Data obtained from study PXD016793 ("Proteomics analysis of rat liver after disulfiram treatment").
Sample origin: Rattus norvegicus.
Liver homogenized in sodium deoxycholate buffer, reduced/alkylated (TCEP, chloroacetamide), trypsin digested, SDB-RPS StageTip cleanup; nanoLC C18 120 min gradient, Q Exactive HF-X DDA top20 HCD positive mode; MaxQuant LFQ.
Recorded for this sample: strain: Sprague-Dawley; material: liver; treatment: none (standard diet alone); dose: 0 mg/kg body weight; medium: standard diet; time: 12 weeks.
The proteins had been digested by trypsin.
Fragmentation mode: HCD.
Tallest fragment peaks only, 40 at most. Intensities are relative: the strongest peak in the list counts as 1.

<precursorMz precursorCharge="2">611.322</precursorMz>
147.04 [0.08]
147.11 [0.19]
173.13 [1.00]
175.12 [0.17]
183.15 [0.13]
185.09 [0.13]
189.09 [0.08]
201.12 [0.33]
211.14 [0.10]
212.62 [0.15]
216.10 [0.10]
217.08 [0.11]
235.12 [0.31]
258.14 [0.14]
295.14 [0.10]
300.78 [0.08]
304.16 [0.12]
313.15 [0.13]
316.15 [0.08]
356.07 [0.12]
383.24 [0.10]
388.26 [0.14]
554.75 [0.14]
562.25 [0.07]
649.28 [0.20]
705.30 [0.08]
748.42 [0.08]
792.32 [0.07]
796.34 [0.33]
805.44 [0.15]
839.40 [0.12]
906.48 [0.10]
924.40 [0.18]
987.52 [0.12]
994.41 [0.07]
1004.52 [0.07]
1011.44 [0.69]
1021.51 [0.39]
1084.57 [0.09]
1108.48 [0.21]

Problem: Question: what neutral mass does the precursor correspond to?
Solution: 1220.629 Da, i.e. (m/z − 1.00728) × 2.

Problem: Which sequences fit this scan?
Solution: SLDTGSSSVLQK
Posterior probability: 99%

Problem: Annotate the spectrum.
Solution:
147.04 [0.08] ?
147.11 [0.19] y1
173.13 [1.00] a2
175.12 [0.17] ?
183.15 [0.13] ?
185.09 [0.13] ?
189.09 [0.08] ?
201.12 [0.33] b2
211.14 [0.10] ?
212.62 [0.15] ?
216.10 [0.10] ?
217.08 [0.11] ?
235.12 [0.31] ?
258.14 [0.14] y2-NH3
295.14 [0.10] ?
300.78 [0.08] ?
304.16 [0.12] ?
313.15 [0.13] ?
316.15 [0.08] b3
356.07 [0.12] ?
383.24 [0.10] ?
388.26 [0.14] y3
554.75 [0.14] ?
562.25 [0.07] ?
649.28 [0.20] ?
705.30 [0.08] ?
748.42 [0.08] y7
792.32 [0.07] ?
796.34 [0.33] ?
805.44 [0.15] y8
839.40 [0.12] ?
906.48 [0.10] y9
924.40 [0.18] ?
987.52 [0.12] ?
994.41 [0.07] ?
1004.52 [0.07] ?
1011.44 [0.69] ?
1021.51 [0.39] y10
1084.57 [0.09] ?
1108.48 [0.21] ?
Probable second peptide in the scan: IPSQFSEEER (2+), giving 175.12: y1, 211.14: b2, 304.16: y2, 562.25: y4, 649.28: y5, 796.34: y6, 924.40: y7, 1011.44: y8, 1108.48: y9